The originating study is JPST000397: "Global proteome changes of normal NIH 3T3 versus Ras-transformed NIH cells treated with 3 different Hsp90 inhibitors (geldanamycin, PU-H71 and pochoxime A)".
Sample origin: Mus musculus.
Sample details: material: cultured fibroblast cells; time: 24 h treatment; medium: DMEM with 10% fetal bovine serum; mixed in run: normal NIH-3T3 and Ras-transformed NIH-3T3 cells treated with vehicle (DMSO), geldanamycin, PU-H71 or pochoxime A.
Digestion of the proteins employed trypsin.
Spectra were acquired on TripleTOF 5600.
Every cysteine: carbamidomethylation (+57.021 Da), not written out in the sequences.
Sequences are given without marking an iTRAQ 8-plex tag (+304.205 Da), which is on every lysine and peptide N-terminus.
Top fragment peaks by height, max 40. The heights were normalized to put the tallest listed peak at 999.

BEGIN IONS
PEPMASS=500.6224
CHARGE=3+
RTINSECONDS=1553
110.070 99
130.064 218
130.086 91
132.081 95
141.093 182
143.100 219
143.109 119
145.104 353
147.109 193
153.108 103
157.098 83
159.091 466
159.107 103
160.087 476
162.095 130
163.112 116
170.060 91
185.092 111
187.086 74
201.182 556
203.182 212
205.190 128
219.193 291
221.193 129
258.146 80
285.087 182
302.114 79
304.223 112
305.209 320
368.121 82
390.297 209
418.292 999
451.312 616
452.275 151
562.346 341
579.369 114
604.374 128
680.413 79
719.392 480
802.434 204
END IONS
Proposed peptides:
* IWDTTQK - 99%
Molecular formula: C54[13C]14H110N16[15N]2O19; Precursor mass error: -10.1 ppm; Intensity explained: 43%; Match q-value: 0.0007; Observed mass: 1498.845 Da; Order taken from the database: W2-D3
Fragment annotation:
y(1): 451.312
y(2): 579.369
y(3): 680.413
b(1): 418.292
b(3): 719.392
y(2)-NH3: 562.346
b(4)-H2O: 802.434
a(1): 390.297
imm. W: 159.091
cleaved tag: 305.209